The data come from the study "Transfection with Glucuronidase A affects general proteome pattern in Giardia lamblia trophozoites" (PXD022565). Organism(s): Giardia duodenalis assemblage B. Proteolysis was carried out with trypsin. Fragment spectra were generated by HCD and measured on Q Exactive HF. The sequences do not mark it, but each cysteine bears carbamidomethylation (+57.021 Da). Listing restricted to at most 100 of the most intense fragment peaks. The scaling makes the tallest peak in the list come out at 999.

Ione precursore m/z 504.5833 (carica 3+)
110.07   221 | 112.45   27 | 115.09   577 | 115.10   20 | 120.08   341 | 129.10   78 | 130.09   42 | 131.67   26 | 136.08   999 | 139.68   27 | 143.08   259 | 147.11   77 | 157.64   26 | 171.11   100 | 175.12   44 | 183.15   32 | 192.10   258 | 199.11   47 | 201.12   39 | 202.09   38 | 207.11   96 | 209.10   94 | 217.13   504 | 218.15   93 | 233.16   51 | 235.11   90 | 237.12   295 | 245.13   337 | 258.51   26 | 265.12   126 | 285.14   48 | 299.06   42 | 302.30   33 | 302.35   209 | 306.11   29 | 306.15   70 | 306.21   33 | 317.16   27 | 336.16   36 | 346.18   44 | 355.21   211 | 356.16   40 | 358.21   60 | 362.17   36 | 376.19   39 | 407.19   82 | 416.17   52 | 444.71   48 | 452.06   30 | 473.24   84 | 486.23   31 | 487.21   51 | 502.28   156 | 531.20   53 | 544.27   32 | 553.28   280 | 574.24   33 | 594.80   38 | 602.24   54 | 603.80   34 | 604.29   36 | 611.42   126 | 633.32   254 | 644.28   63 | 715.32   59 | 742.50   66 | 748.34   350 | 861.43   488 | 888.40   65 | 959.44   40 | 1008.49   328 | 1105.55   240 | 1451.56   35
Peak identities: immonium Y 136.08, a2 115.09, internal PF-CO 217.13, y7 861.43, y6 748.34, immonium F 120.08, internal PF 245.13, y8 1008.49, internal YT-CO 237.12, y9 2+ 553.28, b2 143.08, y5 633.32, y9 1105.55, immonium H 110.07, y3 355.21, y4 502.28, internal YT 265.12, internal TP-CO 171.11, internal AY-CO 207.11, internal HA 209.10, y2 218.15, internal AY 235.11, internal PFLD 473.24, b4 407.19, y1-H2O 129.10, y1 147.11, b3 306.15, internal PFL 358.21, internal DMFH 531.20, internal MFH 416.17, internal FH 285.14, internal TP 199.11, internal TPF 346.18, y1-NH3 130.09, internal FLD 376.19, y2-NH3 201.12, y10-H2O 2+ 594.80, internal AYT 336.16, internal YTP 362.17, y10 2+ 603.80, y9-H2O 2+ 544.27, b5-H2O 486.23, y5 2+ 317.16
Putative peptide: AAYTPFLDMFHAK
ID confidence: 99%
Not ruled out: none close
Elemental formula: C72H102N16O18S
Precursor error: +0.1 ppm
Matched intensity: 82%
Backbone bonds with an ion: 11 of 12
Species: Giardia duodenalis
Measured neutral mass: 1510.728 Da